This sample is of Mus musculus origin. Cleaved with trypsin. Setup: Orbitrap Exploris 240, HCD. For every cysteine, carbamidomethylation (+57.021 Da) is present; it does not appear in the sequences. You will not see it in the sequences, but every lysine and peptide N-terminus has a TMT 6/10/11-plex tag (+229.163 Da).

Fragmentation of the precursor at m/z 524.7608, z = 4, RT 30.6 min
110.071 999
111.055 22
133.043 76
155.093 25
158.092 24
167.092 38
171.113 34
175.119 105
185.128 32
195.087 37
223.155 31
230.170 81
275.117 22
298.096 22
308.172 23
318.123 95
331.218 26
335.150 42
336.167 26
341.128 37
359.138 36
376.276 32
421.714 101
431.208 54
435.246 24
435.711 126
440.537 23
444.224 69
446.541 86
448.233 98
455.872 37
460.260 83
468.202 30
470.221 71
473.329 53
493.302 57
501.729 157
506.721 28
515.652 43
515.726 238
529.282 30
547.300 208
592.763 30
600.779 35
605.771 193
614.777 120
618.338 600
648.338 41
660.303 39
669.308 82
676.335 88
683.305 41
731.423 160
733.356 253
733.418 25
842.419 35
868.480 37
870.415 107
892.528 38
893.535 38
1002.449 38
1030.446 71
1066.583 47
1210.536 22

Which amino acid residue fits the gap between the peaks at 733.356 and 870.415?
Here the gap is 137.059, a match for histidine (H) with its residue mass of 137.059.

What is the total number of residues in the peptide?
Residues: 16.

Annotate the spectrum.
[(110.071, "imm(H)"), (133.043, "imm(C(cam))"), (158.092, "y1-NH3"), (167.092, "GH-CO internal"), (171.113, "AV internal"), (175.119, "y1"), (185.128, "IA internal"), (195.087, "GH internal"), (230.170, "cleaved tag"), (298.096, "HC internal"), (318.123, "y2-NH3"), (331.218, "b1"), (335.150, "y2"), (336.167, "PTH internal"), (341.128, "CPT-H2O internal"), (359.138, "CPT internal"), (431.208, "y3-NH3"), (435.711, "b6(2+)"), (444.224, "AVLC internal"), (448.233, "y3"), (455.872, "b10(3+)"), (460.260, "b2"), (506.721, "b7-H2O(2+)"), (515.726, "b7(2+)"), (529.282, "b3-H2O"), (605.771, "b9-H2O(2+)"), (614.777, "b9(2+)"), (618.338, "y5"), (648.338, "a4"), (676.335, "b4"), (683.305, "b10(2+)"), (731.423, "y6"), (733.356, "b5"), (842.419, "a6"), (868.480, "y7"), (870.415, "b6"), (1002.449, "a7"), (1030.446, "b7"), (1066.583, "y9"), (1210.536, "b9-H2O")]

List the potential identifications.
* TESEGHCPTHIAVLCR (99%)

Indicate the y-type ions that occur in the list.
y1, y2, y3, y5, y6, y7 and y9.

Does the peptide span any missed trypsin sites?
None present.

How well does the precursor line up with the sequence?
Taking 524.7608 as the calculated m/z, the error equals 0.0 ppm.

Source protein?
Peroxisomal carnitine O-octanoyltransferase (Crot, Q9DC50), residues 182 to 197.